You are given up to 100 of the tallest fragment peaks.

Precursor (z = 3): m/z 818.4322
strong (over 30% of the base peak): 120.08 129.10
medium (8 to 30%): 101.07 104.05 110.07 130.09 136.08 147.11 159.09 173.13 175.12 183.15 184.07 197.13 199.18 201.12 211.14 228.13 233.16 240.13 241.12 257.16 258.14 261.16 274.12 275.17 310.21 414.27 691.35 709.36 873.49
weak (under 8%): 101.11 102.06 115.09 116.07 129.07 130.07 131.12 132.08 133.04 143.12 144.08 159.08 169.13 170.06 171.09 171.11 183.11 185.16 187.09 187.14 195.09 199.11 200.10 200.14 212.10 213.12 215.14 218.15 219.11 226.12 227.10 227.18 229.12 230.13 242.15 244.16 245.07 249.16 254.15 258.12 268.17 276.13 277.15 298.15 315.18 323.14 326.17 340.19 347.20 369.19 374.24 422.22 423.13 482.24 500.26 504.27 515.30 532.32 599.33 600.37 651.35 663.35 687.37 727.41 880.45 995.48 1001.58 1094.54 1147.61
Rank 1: KWSILC[Carbamidomethyl]FDESSVKPIMSAVQK
Estimated confidence: 85%
Elemental formula: C110H177N27O32S2
Calculated monoisotopic mass: 2452.2494 Da
Matched intensity: 37%
Cleavages seen: 9 of 20
Organism: Neurospora crassa
Observed mass: 2452.275 Da
Order not shown by the fragments: K1-W2, S3-I4, L5-V12, P14-I15, S17-A18
Ion assignments: 147.11 (y1) | 275.17 (y2) | 374.24 (y3) | 532.32 (y5) | 663.35 (y6) | 873.49 (y8) | 1001.58 (y9) | 315.18 (b2) | 515.30 (b4) | 129.10 (y1-H2O) | 130.09 (y1-NH3) | 257.16 (y2-H2O) | 258.14 (y2-NH3) | 298.15 (b2-NH3) | 101.11 (a1) | 423.13 (internal-C[Carbamidomethyl]FD) | 500.26 (internal-PIMSA) | 599.33 (internal-PIMSAV) | 101.07 (immonium Q) | 102.06 (immonium E) | 104.05 (immonium M) | 120.08 (immonium F) | 133.04 (immonium C(cam)) | 159.09 (immonium W)

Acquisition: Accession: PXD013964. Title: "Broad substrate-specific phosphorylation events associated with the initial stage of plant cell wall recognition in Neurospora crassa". Sample from Neurospora crassa. Recorded for this sample: strain: FGSC 2489; genotype: wild type; medium: Vogel's salts, pre-grown on 2% sucrose; treatment: glucomannodextrins; dose: 2 mM; time: 2 minute. Digestion protease: trypsin. Recorded on Q Exactive.